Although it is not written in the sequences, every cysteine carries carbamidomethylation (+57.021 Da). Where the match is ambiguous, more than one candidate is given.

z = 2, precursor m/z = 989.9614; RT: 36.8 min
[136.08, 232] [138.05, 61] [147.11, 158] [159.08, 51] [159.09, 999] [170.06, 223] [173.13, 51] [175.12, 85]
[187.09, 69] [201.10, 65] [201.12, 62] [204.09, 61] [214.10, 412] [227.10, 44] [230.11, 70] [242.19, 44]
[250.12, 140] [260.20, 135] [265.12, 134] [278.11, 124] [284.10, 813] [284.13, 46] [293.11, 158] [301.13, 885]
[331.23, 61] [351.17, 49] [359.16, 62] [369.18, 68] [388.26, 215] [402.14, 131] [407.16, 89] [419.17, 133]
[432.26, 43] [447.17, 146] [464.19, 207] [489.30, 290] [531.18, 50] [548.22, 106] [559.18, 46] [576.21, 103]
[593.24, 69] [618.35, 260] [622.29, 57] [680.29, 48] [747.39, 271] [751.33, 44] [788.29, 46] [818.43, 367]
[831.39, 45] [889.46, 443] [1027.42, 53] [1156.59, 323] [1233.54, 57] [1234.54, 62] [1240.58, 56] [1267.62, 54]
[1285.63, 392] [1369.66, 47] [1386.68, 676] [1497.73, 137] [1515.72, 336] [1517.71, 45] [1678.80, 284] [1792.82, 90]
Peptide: WNYETEN[-17.0265]GIAAEETGALK (0.70)
Ion assignments:
  136.08 Imm-Y
  147.11 y_1
  159.09 Imm-W
  230.11 int. TGA
  242.19 y_2-H2O
  250.12 int. NY-CO
  260.20 y_2
  265.12 int. YE-CO
  278.11 int. NY
  284.10 b_2-NH3
  293.11 int. YE
  301.13 b_2
  331.23 y_3
  359.16 int. ETGA
  388.26 y_4
  407.16 int. NYE
  447.17 b_3-NH3
  464.19 b_3
  489.30 y_5
  576.21 b_4-NH3
  593.24 b_4
  618.35 y_6
  747.39 y_7
  818.43 y_8
  889.46 y_9
  1156.59 y_12
  1267.62 y_13-H2O
  1285.63 y_13
  1369.66 y_14-NH3
  1386.68 y_14
  1515.72 y_15
  1678.80 y_16
  1792.82 y_17

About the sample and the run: Experimental condition: material: dried whole insect powder. The protease used was trypsin. Spectrometer: Q Exactive HF.